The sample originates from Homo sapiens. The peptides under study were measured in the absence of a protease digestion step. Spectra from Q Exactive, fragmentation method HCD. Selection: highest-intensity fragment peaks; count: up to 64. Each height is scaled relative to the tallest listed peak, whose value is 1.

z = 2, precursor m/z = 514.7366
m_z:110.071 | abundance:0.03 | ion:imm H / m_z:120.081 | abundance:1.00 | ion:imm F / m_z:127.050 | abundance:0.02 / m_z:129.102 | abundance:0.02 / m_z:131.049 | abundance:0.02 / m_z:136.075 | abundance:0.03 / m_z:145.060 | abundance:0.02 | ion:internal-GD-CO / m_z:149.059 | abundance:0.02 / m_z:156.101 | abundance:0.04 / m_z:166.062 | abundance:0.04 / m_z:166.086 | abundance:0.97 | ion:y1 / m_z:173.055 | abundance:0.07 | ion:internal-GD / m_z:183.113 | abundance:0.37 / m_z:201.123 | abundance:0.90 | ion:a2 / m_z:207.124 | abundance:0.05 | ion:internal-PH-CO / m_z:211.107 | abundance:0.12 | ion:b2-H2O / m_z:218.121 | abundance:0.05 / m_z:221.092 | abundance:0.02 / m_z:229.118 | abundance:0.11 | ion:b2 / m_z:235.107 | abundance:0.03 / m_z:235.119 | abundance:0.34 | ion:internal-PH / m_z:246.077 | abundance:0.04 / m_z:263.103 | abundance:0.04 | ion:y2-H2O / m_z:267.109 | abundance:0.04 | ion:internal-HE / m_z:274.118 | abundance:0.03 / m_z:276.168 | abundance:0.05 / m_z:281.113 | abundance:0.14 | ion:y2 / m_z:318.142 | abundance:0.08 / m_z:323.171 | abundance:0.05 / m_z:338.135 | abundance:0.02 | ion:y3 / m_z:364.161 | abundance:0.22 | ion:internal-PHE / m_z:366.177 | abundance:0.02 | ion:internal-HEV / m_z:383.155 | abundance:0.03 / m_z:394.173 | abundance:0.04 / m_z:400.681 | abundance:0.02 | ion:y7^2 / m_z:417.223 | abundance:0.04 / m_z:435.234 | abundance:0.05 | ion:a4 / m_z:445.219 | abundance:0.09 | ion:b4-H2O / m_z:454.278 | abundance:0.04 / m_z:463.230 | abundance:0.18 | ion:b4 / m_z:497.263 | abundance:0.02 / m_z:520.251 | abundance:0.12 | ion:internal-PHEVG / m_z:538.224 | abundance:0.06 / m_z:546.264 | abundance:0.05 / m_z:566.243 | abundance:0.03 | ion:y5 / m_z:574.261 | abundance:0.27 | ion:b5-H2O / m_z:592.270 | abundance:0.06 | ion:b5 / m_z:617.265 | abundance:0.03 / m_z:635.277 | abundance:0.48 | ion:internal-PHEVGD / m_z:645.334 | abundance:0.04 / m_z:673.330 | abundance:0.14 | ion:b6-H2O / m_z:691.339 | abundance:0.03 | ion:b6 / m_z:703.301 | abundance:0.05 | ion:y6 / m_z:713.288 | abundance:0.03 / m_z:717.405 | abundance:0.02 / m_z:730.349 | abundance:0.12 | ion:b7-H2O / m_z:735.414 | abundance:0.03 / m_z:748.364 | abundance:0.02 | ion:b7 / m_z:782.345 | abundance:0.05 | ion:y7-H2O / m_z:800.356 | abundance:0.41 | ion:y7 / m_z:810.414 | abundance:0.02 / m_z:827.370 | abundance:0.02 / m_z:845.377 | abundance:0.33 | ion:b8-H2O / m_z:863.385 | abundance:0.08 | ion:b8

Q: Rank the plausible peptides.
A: EVPHEVGDF, probability 99%

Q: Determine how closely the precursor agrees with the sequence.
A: We calculate m/z 514.7378, so the error is -2.4 ppm.

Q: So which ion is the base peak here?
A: Identity of m/z 120.081: imm F - the immonium ion of phenylalanine.

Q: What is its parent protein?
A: Zinc transporter SLC39A7 (SLC39A7, Q92504), residues 359 to 367.